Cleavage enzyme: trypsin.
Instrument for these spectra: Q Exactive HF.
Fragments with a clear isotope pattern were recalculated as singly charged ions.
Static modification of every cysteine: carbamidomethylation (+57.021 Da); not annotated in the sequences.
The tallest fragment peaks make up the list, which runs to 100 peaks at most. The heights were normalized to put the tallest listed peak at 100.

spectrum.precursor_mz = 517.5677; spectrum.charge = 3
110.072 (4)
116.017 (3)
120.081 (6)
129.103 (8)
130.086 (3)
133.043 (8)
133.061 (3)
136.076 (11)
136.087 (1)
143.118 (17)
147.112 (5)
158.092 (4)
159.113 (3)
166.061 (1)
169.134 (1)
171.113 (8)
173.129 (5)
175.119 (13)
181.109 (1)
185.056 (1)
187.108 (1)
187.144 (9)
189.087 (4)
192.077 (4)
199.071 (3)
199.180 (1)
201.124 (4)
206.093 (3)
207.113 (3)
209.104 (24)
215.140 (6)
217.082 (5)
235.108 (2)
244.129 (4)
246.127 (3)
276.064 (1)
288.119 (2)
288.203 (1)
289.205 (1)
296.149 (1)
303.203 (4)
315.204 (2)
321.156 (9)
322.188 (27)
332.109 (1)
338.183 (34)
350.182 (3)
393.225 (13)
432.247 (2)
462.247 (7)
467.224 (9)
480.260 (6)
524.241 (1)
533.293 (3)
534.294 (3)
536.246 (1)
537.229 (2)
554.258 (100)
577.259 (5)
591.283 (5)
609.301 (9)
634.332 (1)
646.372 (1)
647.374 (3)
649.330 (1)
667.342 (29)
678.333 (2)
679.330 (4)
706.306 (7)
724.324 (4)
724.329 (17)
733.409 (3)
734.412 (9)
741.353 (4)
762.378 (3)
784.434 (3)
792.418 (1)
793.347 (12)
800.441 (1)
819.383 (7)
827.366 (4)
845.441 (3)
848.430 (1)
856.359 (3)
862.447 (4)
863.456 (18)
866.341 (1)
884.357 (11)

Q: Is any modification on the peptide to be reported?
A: The answer is no.

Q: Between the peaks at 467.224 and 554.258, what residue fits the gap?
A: The spacing of 87.034 matches serine (S), whose residue mass is 87.032.

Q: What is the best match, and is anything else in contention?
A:
  AHIASEDCISEYR 99%

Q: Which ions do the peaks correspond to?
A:
175.12  y1+
338.18  y2+
467.22  y3+
554.26  y4+
667.34  y5+
827.37  y6+
209.10  b2+
322.19  b3+
393.23  b4+
480.26  b5+
609.30  b6+
724.32  b7+
884.36  b8+
158.09  y1-NH3+
321.16  y2-NH3+
536.25  y4-H2O+
537.23  y4-NH3+
649.33  y5-H2O+
462.25  b5-H2O+
591.28  b6-H2O+
296.15  b6-H2O++
866.34  b8-H2O+
181.11  a2+
856.36  a8+
173.13  internal IS-CO
189.09  internal SE-CO
199.07  internal SE-H2O
201.12  internal IS
217.08  internal SE
276.06  internal DC
288.12  internal ASE
332.11  internal SED
110.07  Imm-H
133.04  Imm-C(cam)
136.08  Imm-Y

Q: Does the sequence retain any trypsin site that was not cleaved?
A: The peptide contains none.

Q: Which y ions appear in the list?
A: y1, y2, y3, y4, y5 and y6.